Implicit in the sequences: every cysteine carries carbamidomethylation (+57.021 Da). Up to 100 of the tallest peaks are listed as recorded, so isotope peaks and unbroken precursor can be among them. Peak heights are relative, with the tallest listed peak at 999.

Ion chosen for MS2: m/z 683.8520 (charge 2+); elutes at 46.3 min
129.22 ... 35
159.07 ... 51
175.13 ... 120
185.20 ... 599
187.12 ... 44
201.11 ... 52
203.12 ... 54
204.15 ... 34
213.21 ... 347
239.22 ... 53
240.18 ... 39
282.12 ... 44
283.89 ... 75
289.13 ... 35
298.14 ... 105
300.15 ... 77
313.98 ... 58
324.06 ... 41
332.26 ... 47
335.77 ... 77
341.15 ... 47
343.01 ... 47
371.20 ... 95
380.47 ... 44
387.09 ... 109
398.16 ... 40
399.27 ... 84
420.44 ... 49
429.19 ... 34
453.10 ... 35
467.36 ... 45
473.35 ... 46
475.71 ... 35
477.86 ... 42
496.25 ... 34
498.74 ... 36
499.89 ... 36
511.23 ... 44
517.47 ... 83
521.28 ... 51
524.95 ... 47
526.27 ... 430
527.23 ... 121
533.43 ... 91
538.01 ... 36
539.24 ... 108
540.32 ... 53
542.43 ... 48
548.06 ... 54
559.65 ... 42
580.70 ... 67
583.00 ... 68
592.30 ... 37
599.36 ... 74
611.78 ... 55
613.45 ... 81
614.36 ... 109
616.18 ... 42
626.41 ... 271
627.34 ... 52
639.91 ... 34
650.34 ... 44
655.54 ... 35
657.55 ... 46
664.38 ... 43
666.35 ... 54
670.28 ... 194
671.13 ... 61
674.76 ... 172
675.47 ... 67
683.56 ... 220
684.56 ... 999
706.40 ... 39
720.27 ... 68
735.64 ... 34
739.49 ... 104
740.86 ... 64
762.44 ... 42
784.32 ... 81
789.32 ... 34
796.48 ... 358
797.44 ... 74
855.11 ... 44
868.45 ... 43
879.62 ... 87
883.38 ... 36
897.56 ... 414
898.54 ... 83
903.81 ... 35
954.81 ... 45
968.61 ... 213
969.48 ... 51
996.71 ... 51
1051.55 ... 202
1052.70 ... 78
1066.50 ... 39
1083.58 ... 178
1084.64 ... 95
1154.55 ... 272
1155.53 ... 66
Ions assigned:
  175.13 y1+ +R
  289.13 y2+ +N
  539.24 y4+ +SY
  626.41 y5+ +S
  739.49 y6+ +L
  796.48 y7+ +G
  897.56 y8+ +T
  968.61 y9+ +A
  1083.58 y10+ +D
  542.43 y10++
  1154.55 y11+ +A
  213.21 b2+ +VL
  399.27 b4+ +AD
  521.28 y4-H2O+
  1066.50 y10-NH3+
  185.20 a2+
  371.20 a4+
  627.34 y5+ iso1
  797.44 y7+ iso1
  898.54 y8+ iso1
  969.48 y9+ iso1
  1084.64 y10+ iso1
  1155.53 y11+ iso1
First choice: VLADATGLSSYNR
Posterior probability: 0.99
PTMs: none; Elemental formula: C58H95N17O21; Share of listed intensity explained: 38%; Bonds covered: 10 of 12; Neutral mass: 1365.689 Da; Stretches of unproven order: V1-L2, S10-Y11

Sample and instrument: The sample analysed here came from Methylorubrum extorquens PA1. Experimental condition: strain: PA1; material: bacterial cells; setting: in planta (Arabidopsis thaliana phyllosphere). Protease: trypsin. Peptides were fragmented with HCD and the spectra were recorded on Orbitrap Fusion. Fragment m/z values are accurate only to about 0.5.